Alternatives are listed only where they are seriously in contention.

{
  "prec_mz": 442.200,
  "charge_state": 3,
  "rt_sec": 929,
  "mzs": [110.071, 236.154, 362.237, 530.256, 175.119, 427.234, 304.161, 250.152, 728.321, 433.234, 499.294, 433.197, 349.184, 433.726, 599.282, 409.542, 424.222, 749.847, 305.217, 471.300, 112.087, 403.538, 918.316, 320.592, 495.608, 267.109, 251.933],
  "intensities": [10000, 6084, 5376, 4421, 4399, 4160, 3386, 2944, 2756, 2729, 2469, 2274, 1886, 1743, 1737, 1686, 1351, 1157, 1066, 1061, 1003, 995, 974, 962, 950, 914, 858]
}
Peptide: [+304.2071]-GHES[+79.9663]PEER
Estimated confidence: 0.99
Other contenders: none in contention
PTMs: a TMTpro tag on the N-terminus and phosphorylation on S4 | Theoretical neutral mass: 1323.5781 Da | Intensity explained: 65% | Termini: one end was not made by the enzyme | Order not fixed by the main ion series: E3-S4, P5-E6
Annotation: y_1 at 175.119, y_2 at 304.161, y_4 at 530.256, b_1 at 362.237, b_2 at 499.294, b_2 2+ at 250.152, y_5-H3PO4 at 599.282, y_6-H3PO4 at 728.321, b_4-H3PO4 2+ at 349.184, a_2 at 471.300, precursor-H3PO4 3+ at 409.542, int(HE) at 267.109, imm(H) at 110.071, imm(R-NH3) at 112.087, intact tag at 305.217

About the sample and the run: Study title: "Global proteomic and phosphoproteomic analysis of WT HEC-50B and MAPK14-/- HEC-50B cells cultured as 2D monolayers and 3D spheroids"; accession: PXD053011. The analysed material came from Homo sapiens. Experimental condition: strain: HEC-50B; material: cells; time: 12 days culture; extract: phosphopeptides (Fe-NTA enrichment); mixed conditions: wild type and MAPK14 knockout, 2D monolayer and 3D spheroid; fraction: 2. The digest was prepared with trypsin. Instrument and fragmentation method: Orbitrap Exploris 480, HCD.